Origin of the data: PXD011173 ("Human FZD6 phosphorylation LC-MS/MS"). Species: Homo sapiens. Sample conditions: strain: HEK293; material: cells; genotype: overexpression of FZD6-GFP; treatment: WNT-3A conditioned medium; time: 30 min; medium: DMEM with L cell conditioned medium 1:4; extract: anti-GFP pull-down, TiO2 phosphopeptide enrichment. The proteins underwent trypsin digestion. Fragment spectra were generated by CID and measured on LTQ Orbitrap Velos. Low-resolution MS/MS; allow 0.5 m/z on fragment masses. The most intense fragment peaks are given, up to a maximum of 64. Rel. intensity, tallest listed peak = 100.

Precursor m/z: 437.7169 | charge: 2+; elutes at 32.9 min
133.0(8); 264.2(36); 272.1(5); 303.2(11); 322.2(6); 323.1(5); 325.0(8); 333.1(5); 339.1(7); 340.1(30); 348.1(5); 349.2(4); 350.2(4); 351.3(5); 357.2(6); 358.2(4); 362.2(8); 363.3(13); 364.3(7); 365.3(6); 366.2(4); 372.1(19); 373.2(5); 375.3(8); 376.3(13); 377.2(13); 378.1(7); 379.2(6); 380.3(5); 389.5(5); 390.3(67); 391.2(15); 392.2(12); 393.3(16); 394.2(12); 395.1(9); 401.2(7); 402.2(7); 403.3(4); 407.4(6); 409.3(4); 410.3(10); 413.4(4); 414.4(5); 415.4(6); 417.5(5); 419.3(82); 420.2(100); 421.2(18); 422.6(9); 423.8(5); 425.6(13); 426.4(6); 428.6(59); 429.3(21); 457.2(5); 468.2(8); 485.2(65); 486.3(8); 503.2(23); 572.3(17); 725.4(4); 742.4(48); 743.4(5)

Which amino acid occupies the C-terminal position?
It is asparagine (N).

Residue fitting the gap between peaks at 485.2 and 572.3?
Gap 87.1: serine (S), residue mass 87.0.

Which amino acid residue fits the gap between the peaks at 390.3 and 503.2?
The gap is 112.9, which matches leucine or isoleucine (L/I), residue mass 113.1.

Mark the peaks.
133.0: y1 +N
303.2: y3 +GL
390.3: y4 +S
503.2: y5 +I
372.1: b4
485.2: b5 +I
572.3: b6 +S
742.4: b8 +GL
468.2: b5-NH3
725.4: b8-NH3
457.2: a5
428.6: prec-H2O++
391.2: y4 iso1
743.4: b8 iso1

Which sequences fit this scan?
DAGQISGLN (confidence 0.95)

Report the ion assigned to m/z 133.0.
The peak at m/z 133.0 is y1: the last residue (N), charge 1+.